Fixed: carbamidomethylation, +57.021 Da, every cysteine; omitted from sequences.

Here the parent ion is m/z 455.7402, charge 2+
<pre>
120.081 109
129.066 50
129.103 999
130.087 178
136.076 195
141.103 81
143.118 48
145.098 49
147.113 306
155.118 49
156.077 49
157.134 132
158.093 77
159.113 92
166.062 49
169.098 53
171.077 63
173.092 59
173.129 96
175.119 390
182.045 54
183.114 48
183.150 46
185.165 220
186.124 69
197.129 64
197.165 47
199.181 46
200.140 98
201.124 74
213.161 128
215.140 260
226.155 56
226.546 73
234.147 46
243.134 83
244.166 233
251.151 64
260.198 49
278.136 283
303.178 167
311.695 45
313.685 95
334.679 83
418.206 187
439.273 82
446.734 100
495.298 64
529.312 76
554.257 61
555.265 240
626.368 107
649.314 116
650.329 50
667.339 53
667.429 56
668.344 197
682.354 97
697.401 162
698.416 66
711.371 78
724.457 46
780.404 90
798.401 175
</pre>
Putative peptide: EIIHDAGR (confidence 95%)
Mods: none
Molecular formula: C38H63N13O13
Precursor error: -1.1 ppm
Cleavages seen: 5 of 7
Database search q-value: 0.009
Fragment annotation: y1 at 175.119; y3 at 303.178; y4 at 418.206; y5 at 555.265; y5(2+) at 278.136; y6 at 668.344; y6(2+) at 334.679; b2 at 243.134; y1-17 at 158.093; a2 at 215.140; precursor-18(2+) at 446.734

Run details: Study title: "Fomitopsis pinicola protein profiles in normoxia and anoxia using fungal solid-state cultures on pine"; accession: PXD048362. Sample species: Fomitopsis pinicola. The protease used was trypsin. The mass spectrometer was Orbitrap Exploris 480.